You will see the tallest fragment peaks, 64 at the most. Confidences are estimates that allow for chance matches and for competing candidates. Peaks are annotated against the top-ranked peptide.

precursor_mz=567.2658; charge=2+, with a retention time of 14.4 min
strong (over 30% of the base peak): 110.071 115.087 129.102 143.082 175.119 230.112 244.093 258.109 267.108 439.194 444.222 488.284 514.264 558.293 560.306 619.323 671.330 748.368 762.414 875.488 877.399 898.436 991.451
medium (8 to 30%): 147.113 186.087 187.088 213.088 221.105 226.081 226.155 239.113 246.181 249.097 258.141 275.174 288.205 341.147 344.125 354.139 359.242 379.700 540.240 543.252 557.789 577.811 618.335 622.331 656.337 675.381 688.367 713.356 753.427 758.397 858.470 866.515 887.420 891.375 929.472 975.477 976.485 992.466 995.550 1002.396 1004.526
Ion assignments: 175.119 = y1 +R; 288.205 = y2 +L; 359.242 = y3 +A; 488.284 = y4 +E; 619.323 = y5 +M; 748.368 = y6 +E; 877.399 = y7 +E; 991.451 = y8 +N; 143.082 = b2 +AA; 239.113 = b3-H2O; 115.087 = a2
Ranking:
1) AANEEMEALR | 99%
Mods: none | Intensity explained: 28% | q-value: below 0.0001 | Organism: Homo sapiens | Observed mass: 1132.517 Da

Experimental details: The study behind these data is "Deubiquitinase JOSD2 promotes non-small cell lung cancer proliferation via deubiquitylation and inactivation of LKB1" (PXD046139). The sample comes from Homo sapiens. Digested with trypsin. The instrument in this experiment was Q Exactive Plus; ions were fragmented by HCD.